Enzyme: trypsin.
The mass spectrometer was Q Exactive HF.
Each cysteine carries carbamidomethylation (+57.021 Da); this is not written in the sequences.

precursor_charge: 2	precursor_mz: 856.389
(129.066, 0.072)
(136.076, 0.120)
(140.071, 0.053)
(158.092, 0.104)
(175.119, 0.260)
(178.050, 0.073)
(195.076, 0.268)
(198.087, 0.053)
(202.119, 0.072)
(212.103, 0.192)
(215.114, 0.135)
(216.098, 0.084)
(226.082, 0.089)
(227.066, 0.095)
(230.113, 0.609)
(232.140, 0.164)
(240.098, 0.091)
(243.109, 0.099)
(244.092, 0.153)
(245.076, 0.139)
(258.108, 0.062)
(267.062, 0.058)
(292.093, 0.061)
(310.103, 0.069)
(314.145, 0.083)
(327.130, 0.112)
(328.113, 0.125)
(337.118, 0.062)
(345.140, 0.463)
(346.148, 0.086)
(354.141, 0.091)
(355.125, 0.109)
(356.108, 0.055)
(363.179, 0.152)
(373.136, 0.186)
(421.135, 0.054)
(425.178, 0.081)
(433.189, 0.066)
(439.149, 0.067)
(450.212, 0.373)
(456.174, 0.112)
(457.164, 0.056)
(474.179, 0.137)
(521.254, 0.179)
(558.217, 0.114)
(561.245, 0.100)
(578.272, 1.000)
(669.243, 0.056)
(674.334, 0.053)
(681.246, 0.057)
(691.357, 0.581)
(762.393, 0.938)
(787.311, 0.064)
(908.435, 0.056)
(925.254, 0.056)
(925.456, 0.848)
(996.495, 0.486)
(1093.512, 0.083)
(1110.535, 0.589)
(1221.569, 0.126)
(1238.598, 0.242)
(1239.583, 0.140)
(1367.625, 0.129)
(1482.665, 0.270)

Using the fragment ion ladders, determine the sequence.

The precursor has m/z 856.389 and charge 2+, which gives a neutral mass of 1710.763 Da.

The y series is read from the C-terminus and starts from water plus a proton (19.018):
y1 175.119: +156.101 = R
y2 232.140: +57.021 = G
y3 363.179: +131.039 = M
y4 450.212: +87.033 = S
y5 521.254: +71.042 = A
y6 578.272: +57.018 = G
y7 691.357: +113.085 = L/I
y8 762.393: +71.036 = A
y9 925.456: +163.063 = Y
y10 996.495: +71.039 = A
y11 1110.535: +114.040 = N
y12 1238.598: +128.063 = Q
y13 1367.625: +129.027 = E
y14 1482.665: +115.040 = D
How far from the last y ion to MH+? 229.11 = possibly Q + T

b ions read from the N-terminal end; the starting point is a proton (1.007):
b2 230.113: +229.106 = possibly Q + T
b3 345.140: +115.027 = D
b4 474.179: +129.039 = E

Putting the steps together: [gap 229.106]DEQNAYALGASMGR. This is not a full sequence. Leu and Ile weigh the same, so both are written L.

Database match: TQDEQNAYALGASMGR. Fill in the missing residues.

229.106 Da is TQ, whose residues add up to 229.106.
Its calculated mass is 1710.763 Da, and the precursor gives 1710.763.

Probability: 99%
What each peak is:
129.066: GA internal
136.076: immonium Y
158.092: y1-NH3
175.119: y1
198.087: GAS-H2O internal
202.119: a2
212.103: b2-H2O
215.114: y2-NH3
216.098: GAS internal
227.066: DE-H2O internal
230.113: b2
232.140: y2
240.098: EQ-H2O internal
243.109: QN internal
244.092: QD internal
245.076: DE internal
258.108: EQ internal
314.145: QNA internal
327.130: b3-H2O
328.113: b3-NH3
345.140: b3
355.125: QDE-H2O internal
363.179: y3
373.136: QDE internal
433.189: y4-NH3
450.212: y4
456.174: b4-H2O
474.179: b4
521.254: y5
561.245: y6-NH3
578.272: y6
674.334: y7-NH3
691.357: y7
762.393: y8
908.435: y9-NH3
925.456: y9
996.495: y10
1093.512: y11-NH3
1110.535: y11
1221.569: y12-NH3
1238.598: y12
1367.625: y13
1482.665: y14